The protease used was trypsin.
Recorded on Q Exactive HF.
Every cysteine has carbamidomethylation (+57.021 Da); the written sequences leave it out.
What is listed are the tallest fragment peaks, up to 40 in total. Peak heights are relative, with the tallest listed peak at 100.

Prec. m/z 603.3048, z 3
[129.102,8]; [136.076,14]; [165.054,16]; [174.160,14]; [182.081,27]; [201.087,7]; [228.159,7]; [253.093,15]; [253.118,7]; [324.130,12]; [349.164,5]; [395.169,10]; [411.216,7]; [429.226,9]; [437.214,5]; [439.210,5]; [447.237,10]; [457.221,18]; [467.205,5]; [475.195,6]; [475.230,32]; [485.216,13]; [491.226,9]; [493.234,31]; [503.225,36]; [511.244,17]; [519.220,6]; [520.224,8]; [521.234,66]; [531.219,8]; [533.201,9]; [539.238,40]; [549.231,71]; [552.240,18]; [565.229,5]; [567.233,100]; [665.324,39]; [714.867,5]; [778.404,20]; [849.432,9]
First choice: DHALDLLAEAIHQQAY (prob. 0.99)
Formula: C80H122N22O26
Calculated mass: 1806.8901 Da
Intensity explained: 22%
Cleavages seen: 8 of 15
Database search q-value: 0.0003
Stretches of unproven order: D1-H2, A8-Q14
Peak labels:
136.076	Imm-Y
182.081	y1
253.093	b2
253.118	y2
324.130	b3
437.214	b4
491.226	y4-H2O
552.240	b5
665.324	b6
778.404	b7